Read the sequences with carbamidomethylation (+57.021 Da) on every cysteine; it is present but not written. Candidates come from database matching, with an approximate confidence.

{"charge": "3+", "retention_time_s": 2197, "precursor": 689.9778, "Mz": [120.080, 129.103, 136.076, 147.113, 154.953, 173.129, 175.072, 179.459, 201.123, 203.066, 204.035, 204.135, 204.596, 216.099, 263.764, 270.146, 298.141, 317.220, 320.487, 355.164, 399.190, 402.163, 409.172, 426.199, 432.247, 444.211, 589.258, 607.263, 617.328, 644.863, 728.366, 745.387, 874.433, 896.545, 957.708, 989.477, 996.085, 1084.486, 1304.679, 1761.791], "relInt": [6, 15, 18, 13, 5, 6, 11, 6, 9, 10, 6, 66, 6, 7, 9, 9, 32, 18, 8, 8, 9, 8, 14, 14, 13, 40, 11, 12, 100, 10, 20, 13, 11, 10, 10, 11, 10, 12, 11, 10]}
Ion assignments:
147.113: y1
204.135: y2
317.220: y3
432.247: y4
617.328: y6
745.387: y7
874.433: y8
203.066: b2
444.211: b5
129.103: y1-H2O
728.366: y7-NH3
298.141: b3-H2O
355.164: b4-H2O
426.199: b5-H2O
589.258: b6-H2O
175.072: a2
173.129: int(SL-CO)
201.123: int(SL)
136.076: imm(Y)
First choice: DSLGAYASQ[Deamidated]DANEQGQDLGK, 0.60 / DSLGAYASQDAN[Deamidated]EQGQDLGK, 0.35
Positional isomers that this scan does not fully resolve.

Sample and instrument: Sample source (organism): Homo sapiens. For digestion, trypsin was used. The fragments were produced by HCD.